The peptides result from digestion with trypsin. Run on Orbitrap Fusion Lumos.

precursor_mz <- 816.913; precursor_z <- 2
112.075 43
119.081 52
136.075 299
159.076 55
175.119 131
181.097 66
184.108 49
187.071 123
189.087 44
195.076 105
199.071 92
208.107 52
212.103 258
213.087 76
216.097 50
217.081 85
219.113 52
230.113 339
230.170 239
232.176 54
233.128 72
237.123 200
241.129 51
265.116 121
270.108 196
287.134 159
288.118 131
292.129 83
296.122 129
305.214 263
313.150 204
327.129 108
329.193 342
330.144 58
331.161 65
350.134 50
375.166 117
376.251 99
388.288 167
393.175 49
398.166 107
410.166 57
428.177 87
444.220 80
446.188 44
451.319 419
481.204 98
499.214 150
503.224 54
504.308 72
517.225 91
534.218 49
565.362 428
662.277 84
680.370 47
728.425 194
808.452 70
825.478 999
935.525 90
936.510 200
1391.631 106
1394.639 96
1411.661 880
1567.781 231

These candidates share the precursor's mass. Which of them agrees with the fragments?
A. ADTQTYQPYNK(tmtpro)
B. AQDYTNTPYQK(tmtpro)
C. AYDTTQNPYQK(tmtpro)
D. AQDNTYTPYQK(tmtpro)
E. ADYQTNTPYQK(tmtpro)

Choice A (ADTQTYQPYNK(tmtpro)). b and y ion matches: 7 for A, 1 for B, 2 for C, 1 for D and 3 for E.

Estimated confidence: 0.99
Peak identities:
ion	m/z
immonium Y	136.075
a2	159.076
b2	187.071
b3-H2O	270.108
b3	288.118
whole tag	305.214
int. TQT-H2O	313.150
int. TQT	331.161
int. PYN	375.166
int. QTY	393.175
b4-H2O	398.166
int. DTQT	446.188
y1	451.319
b5-H2O	499.214
int. QPYN	503.224
b5	517.225
y2	565.362
b6-H2O	662.277
y3	728.425
y4-NH3	808.452
y4	825.478
y5-NH3	936.510